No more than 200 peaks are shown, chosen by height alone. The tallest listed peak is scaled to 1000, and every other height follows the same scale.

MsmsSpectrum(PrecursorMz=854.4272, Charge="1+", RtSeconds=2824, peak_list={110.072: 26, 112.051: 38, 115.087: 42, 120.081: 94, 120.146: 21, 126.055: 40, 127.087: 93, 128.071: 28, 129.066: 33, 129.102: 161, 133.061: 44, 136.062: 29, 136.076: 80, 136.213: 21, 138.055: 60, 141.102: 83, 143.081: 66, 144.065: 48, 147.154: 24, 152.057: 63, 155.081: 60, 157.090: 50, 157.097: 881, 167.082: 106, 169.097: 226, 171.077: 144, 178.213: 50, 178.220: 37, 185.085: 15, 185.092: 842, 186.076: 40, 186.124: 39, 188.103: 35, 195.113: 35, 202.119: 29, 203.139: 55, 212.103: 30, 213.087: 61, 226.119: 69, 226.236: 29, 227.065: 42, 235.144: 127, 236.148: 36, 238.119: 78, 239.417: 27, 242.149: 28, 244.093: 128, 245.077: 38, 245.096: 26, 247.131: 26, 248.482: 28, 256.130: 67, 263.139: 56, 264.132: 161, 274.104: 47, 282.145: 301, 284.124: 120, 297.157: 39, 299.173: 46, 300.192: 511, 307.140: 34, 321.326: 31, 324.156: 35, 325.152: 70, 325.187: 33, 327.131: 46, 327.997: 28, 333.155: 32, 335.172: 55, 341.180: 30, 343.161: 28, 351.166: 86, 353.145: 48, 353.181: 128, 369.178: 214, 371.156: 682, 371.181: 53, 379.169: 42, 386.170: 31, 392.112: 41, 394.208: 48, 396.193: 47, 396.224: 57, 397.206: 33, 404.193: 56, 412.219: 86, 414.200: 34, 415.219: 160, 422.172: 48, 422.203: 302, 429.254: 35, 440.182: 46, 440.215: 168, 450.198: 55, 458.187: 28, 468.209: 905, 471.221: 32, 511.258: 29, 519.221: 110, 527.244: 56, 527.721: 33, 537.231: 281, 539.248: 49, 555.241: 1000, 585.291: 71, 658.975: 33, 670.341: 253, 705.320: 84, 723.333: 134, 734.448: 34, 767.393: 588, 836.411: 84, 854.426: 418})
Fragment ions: {"203.139": "y2", "300.192": "y3", "415.219": "y4", "670.341": "y7", "767.393": "y8", "185.092": "b2", "282.145": "b3", "369.178": "b4", "440.215": "b5", "555.241": "b6", "723.333": "b8", "397.206": "y4-H2O", "351.166": "b4-H2O", "422.203": "b5-H2O", "537.231": "b6-H2O", "705.320": "b8-H2O", "157.097": "a2", "341.180": "a4", "412.219": "a5", "527.244": "a6", "836.411": "prec-H2O", "854.426": "prec", "141.102": "internal PA-CO", "169.097": "internal PA", "195.113": "internal PP", "213.087": "internal DP", "238.119": "internal PSA-H2O", "256.130": "internal PSA", "274.104": "internal SAD", "284.124": "internal ADP", "353.181": "internal PPSA", "371.156": "internal PSAD", "468.209": "internal PPSAD", "539.248": "internal PSADPA"}
Candidate: SPPSADPAL
Posterior probability: 0.99
Also possible: none in contention
Modifications: none
Elemental formula: C37H59N9O14
Mass error: +2.1 ppm
Share of listed intensity explained: 70%
Backbone bonds with an ion: 8 of 8
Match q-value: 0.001
Protein: DNA-directed RNA polymerase II subunit GRINL1A, isoforms 4/5 (POLR2M, Q6EEV4)
Residues: 10-18
Species: Homo sapiens
Precursor neutral mass: 853.420 Da
Residues the ladder does not order: none

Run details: This sample is of Homo sapiens origin. Sample conditions: extract: HLA-I bound peptides (immunoprecipitation). The peptides went into the measurement without being digested by a protease. The fragmentation method was HCD, and the measurements were made on Orbitrap Fusion Lumos.